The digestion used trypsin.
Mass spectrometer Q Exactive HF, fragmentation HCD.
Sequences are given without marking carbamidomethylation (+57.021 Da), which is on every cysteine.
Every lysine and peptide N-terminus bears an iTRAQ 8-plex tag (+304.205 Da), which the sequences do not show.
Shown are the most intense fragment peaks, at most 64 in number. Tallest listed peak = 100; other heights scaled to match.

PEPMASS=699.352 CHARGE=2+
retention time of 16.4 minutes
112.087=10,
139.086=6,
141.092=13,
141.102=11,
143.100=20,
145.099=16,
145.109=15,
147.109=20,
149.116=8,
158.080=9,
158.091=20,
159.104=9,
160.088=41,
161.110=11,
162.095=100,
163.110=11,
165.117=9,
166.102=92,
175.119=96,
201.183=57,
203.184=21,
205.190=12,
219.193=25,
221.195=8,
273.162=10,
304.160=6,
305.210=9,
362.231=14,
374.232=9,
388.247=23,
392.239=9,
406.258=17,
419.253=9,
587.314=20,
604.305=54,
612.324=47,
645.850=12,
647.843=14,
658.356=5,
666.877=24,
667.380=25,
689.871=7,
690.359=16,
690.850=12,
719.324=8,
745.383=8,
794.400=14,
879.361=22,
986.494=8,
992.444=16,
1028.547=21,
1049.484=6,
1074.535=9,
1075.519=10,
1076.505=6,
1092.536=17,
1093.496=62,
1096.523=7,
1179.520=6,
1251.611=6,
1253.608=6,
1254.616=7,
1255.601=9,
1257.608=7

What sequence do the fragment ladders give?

Precursor neutral mass is 1396.689 Da (m/z 699.352, charge state 2+).

The y-ion series, read from the C-terminus, with a start of 19.018 (water plus a proton):
y1 175.119: +156.101 = R
y2 304.160: +129.041 = E
y? 604.305: +300.145 = residues not identified by this step
y? 719.324: +115.019 = D
y? 879.361: +160.037 = C(+57.02)
y? 992.444: +113.083 = L/I
Intact peptide (MH+) less the final y ion: 405.25 = T with the terminal +304.21

b series, N-terminal end first, starting from the mass of a proton (1.007):
b1 406.258: +405.251 = T with the terminal +304.21
b? 794.400: +388.142 = residues not identified by this step

From these steps alone: TLCD<300.145>ER. Read L as L or I.

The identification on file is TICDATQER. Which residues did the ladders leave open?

300.145 Da is ATQ, whose residues add up to 300.143.
Total: 1396.692 Da calculated, 1396.689 Da from the precursor.

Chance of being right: 99%
Explained peaks:
imm R-NH3 112.087
y1-NH3+ 158.091
y1+ 175.119
y2+ 304.160
whole tag 305.210
b1+ 406.258
y5+ 604.305
y6+ 719.324
b4+ 794.400
y7+ 879.361
y8+ 992.444